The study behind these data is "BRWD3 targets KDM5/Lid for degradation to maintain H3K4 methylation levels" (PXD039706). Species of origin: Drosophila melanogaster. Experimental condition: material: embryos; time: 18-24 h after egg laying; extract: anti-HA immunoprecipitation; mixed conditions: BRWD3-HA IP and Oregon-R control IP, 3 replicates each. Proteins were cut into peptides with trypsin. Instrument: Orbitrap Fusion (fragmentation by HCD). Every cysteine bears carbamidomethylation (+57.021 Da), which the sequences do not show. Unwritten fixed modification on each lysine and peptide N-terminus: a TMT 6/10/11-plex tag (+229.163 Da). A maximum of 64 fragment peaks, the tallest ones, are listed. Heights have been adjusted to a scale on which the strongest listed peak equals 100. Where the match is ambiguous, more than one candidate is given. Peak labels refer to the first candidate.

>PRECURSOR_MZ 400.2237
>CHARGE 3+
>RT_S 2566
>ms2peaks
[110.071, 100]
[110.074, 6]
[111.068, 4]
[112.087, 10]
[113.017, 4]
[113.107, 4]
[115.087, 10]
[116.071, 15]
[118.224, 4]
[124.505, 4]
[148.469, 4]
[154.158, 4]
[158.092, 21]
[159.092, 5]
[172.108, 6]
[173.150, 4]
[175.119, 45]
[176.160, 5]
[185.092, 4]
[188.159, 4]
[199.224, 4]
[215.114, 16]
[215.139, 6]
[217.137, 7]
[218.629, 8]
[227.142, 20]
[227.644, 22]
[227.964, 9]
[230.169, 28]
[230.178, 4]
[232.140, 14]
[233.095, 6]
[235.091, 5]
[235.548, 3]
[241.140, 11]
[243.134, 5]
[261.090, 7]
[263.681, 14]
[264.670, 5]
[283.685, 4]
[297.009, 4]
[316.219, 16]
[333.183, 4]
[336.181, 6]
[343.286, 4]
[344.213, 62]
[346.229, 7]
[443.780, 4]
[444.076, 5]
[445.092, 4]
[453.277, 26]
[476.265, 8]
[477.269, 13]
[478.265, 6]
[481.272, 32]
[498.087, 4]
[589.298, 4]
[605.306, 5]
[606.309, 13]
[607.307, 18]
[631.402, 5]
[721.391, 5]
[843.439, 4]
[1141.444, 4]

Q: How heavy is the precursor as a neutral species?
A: 1197.649 Da = 3 × (m/z − 1.00728).

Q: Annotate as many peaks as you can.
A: immonium H (110.071) | immonium R-NH3 (112.087) | y1-NH3 (158.092) | y1 (175.119) | y2-NH3 (215.114) | int(LE-CO) (215.139) | intact tag (230.169) | y2 (232.140) | int(EM-CO) (233.095) | b2^2 (241.140) | int(LE) (243.134) | int(EM) (261.090) | a1 (316.219) | b1 (344.213) | a2 (453.277) | y4 (476.265) | b2 (481.272) | y5 (605.306)

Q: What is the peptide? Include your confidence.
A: NHLEMIGR, firm, 99%

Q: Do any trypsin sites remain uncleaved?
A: It has none.

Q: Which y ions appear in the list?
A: y1, y2, y4 and y5.

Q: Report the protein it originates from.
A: Mf5 protein (Mf, Q9VFC7), residues 4 to 11; it is shared, with other genes numbering 1.